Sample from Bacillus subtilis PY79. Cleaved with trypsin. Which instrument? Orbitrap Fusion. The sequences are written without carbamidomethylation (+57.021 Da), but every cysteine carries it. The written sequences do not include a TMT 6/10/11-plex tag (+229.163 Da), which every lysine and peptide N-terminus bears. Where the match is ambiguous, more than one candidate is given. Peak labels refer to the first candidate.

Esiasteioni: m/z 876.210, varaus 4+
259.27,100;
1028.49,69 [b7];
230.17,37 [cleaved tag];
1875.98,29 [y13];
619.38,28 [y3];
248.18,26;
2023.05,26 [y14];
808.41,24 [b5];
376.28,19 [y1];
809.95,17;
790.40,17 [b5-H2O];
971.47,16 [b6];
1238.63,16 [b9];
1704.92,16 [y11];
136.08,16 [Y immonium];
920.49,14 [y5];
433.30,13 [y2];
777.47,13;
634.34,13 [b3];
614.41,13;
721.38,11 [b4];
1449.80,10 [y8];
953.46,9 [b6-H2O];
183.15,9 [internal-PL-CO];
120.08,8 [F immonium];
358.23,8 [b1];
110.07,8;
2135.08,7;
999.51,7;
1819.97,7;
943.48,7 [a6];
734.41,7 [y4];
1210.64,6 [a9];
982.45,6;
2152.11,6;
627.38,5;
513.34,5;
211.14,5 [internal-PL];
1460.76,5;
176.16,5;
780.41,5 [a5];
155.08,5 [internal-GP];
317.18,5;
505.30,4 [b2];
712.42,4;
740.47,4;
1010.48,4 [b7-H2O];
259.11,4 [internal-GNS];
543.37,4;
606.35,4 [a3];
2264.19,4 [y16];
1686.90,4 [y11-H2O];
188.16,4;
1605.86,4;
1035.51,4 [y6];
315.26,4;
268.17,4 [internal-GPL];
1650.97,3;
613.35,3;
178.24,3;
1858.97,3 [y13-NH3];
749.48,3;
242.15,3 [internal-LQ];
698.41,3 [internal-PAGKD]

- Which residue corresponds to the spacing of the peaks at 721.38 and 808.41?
  A gap of 87.03 fits serine (S), residue mass 87.03.

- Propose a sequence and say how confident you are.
  QFESSYGPLLQFGNSPAGKDWDWGK (confidence 99%)

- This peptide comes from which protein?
  Protein CotJB (cotJB, Q45537), residues 56 to 80.

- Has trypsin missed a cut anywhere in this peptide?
  Cleavage was missed after K19, for a total of 1.

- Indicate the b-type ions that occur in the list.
  b1, b2, b3, b4, b5, b6, b7 and b9.